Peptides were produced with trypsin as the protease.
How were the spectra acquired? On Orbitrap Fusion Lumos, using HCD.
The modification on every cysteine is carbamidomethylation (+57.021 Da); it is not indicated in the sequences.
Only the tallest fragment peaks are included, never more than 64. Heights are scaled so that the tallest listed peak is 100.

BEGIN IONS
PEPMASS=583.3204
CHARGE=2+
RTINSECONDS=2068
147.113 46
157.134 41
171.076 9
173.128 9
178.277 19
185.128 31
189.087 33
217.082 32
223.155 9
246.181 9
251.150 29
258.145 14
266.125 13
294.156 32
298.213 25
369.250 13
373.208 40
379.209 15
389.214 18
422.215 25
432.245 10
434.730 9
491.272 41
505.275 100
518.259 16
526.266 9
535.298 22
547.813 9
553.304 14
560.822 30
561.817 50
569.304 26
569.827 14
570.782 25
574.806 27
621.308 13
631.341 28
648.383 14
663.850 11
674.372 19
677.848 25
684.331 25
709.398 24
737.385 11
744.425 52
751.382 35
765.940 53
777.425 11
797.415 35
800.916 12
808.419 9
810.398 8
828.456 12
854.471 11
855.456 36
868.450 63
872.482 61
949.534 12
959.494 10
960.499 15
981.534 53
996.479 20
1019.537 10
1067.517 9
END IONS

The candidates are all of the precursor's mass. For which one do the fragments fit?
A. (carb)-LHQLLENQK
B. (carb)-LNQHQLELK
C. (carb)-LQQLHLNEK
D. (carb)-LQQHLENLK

A = (carb)-LHQLLENQK. Matched b and y ions stand at 13 for A, 3 for B, 3 for C and 3 for D.

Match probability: 0.85
Annotated peaks: 147.113 (y1); 389.214 (y3); 518.259 (y4); 631.341 (y5); 744.425 (y6); 872.482 (y7); 505.275 (y8(2+)); 294.156 (b2); 422.215 (b3); 535.298 (b4); 648.383 (b5); 777.425 (b6); 1019.537 (b8); 258.145 (y2-NH3); 854.471 (y7-H2O); 855.456 (y7-NH3); 574.806 (precursor-NH3(2+)); 379.209 (internal-HQL)